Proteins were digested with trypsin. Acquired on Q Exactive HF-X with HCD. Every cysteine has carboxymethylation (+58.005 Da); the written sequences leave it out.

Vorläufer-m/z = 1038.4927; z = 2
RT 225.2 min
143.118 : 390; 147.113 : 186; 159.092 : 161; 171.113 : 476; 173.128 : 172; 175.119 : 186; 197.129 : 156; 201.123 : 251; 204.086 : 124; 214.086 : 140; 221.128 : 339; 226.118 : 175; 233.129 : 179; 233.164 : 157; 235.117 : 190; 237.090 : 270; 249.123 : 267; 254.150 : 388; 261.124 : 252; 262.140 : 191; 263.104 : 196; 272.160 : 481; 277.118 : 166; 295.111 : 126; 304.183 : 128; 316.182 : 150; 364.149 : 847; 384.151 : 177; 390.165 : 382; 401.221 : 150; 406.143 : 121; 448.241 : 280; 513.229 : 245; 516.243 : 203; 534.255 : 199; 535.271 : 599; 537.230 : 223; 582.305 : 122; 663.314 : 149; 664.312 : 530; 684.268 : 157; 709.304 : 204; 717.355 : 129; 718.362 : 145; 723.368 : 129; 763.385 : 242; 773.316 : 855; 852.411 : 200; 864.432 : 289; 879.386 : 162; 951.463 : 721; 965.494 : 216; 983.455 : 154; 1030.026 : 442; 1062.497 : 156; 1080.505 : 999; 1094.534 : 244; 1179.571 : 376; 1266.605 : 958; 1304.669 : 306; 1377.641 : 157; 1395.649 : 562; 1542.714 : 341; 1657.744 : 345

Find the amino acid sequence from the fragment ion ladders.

Precursor m/z 1038.4927, charge 2+, neutral mass 2074.971 Da.

The y series is read from the C-terminus and starts from water plus a proton (19.018):
y1 147.113: +128.095 = K
y2 262.140: +115.027 = D
y4 448.241: +186.101 = maybe S + V; order not shown
y5 535.271: +87.030 = S
y6 664.312: +129.041 = E
y7 763.385: +99.073 = V
y8 864.432: +101.047 = T
y9 951.463: +87.031 = S
y10 1080.505: +129.042 = E
y11 1179.571: +99.066 = V
y12 1266.605: +87.034 = S
y13 1395.649: +129.044 = E
y14 1542.714: +147.065 = F
y15 1657.744: +115.030 = D
Last y ion to MH+: 418.23 = a stretch that the mass alone does not identify

Starting from a proton (1.007), the b series reads from the N-terminus:
b2 171.113: +170.106 = maybe A + V, or G + L/I; order not shown
b3 272.160: +101.047 = T
b5 534.255: +262.095 = maybe D + F, or M + M; order not shown

Joining the ladders at b 272.160 and y 1657.744: 147.08 = F

These singly charged ions give only part of the sequence: [170.106 Da]TFDFESVESTVES[186.101 Da]DK.

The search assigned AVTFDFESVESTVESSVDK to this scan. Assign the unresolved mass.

AV accounts for the 170.106 gap (calc. 170.106).
SV accounts for the 186.101 gap (calc. 186.100).
Calculated mass 2074.958 Da; observed 2074.971 Da.

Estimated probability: 99%
Explained peaks:
143.12 → a_2
147.11 → y_1
171.11 → b_2
173.13 → internal VT-CO
201.12 → internal VT
221.13 → internal TF-CO
249.12 → internal TF
254.15 → b_3-H2O
262.14 → y_2
263.10 → internal FD
272.16 → b_3
277.12 → internal FE
364.15 → internal TFD
401.22 → b_4-H2O
448.24 → y_4
516.24 → b_5-H2O
534.26 → b_5
535.27 → y_5
663.31 → b_6-H2O
664.31 → y_6
763.39 → y_7
864.43 → y_8
879.39 → b_8-H2O
951.46 → y_9
1062.50 → y_10-H2O
1080.51 → y_10
1179.57 → y_11
1266.61 → y_12
1377.64 → y_13-H2O
1395.65 → y_13
1542.71 → y_14
1657.74 → y_15